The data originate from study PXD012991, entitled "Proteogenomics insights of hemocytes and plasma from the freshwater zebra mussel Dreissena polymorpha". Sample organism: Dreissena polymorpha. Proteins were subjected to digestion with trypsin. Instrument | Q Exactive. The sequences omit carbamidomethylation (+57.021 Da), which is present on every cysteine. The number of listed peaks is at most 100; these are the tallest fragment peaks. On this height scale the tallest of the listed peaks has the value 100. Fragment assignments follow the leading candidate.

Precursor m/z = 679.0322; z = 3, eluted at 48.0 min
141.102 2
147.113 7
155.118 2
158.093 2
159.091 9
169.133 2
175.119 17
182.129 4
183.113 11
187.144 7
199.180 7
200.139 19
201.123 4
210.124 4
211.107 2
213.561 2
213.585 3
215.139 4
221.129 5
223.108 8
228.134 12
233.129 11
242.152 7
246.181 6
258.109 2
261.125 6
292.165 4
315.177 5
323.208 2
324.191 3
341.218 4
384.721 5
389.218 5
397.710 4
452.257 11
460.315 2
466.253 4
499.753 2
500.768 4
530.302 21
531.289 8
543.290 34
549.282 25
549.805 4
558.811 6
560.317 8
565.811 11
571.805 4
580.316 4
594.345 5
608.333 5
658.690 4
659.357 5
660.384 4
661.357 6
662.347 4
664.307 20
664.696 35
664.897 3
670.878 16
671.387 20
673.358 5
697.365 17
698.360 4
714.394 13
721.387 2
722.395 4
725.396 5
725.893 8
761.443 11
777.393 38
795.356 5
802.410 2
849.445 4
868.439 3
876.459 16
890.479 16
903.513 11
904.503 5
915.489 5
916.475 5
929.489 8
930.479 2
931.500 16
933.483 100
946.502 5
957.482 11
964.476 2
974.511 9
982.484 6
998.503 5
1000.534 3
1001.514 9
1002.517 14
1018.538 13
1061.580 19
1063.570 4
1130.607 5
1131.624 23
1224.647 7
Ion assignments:
m/z 175.119: y1 +R
m/z 549.282: y4 +CTL
m/z 664.307: y5 +D
m/z 777.393: y6 +I
m/z 876.459: y7 +V
m/z 933.483: y8 +G
m/z 1061.580: y9 +K
m/z 531.289: y9²⁺
m/z 1224.647: y10 +Y
m/z 661.357: y11²⁺ +P
m/z 315.177: b3 +TGR
m/z 158.093: b3²⁺
m/z 543.290: b5 +LD
m/z 714.394: b6 +K[Carbamyl]
m/z 974.511: b8 +PY
m/z 580.316: b10²⁺ +KG
m/z 697.365: b6-NH3
m/z 397.710: b7-NH3²⁺
m/z 957.482: b8-NH3
m/z 571.805: b10-NH3²⁺
m/z 673.358: precursor-NH3³⁺
m/z 187.144: int TL-CO
m/z 215.139: int TL
m/z 233.129: int PY-CO
m/z 261.125: int PY
m/z 292.165: int YK
m/z 389.218: int PYK
m/z 560.317: int K[Carbamyl]PYK
Putative peptide: TGRLDK[Carbamyl]PYKGVIDCTLR
Match probability: 90%
Could also be: none
Modified residues: carbamylation on K6 | Elemental formula: C87H147N27O27S | Monoisotopic mass: 2034.0680 Da | Error: +3.3 ppm | Matched intensity: 45% | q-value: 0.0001 | Protein: ADP/ATP translocase (DPMN_023716, A0A9D4RBM8) | Measured neutral mass: 2034.075 Da